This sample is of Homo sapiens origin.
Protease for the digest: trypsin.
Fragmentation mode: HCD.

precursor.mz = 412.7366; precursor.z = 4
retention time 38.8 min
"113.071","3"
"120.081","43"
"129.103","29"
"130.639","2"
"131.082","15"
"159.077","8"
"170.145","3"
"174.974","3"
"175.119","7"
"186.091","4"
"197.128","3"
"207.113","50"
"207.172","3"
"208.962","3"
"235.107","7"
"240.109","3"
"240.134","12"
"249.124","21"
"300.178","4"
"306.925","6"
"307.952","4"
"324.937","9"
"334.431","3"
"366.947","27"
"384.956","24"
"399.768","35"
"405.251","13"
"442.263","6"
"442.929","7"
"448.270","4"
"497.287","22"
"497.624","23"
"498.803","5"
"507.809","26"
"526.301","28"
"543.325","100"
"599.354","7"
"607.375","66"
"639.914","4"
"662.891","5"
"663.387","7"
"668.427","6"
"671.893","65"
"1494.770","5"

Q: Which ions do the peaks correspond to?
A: y1 at 175.119; y6++ at 399.768; y8++ at 507.809; y9++ at 543.325; y10++ at 607.375; y10+++ at 405.251; y11++ at 671.893; y11+++ at 448.270; y12+++ at 497.287; y13+++ at 526.301; b2 at 159.077; y5-NH3 at 668.427; y8-H2O++ at 498.803; y11-H2O++ at 662.891; y11-NH3++ at 663.387; a2 at 131.082; SF-CO internal at 207.113; SF internal at 235.107; imm(F) at 120.081; y12+++ isotope at 497.624

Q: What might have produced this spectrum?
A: ASFEKASELRIQLR
Certainty: 99%

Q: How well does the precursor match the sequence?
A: Error +4.2 ppm vs. calculated m/z 412.7349.

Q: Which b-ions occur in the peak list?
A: b2.

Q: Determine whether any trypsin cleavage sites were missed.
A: 2, C-terminal to K5 and R10.

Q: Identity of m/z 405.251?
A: Peak at m/z 405.251, assigned y10+++: the last 10 residues (KASELRIQLR), charge 3+.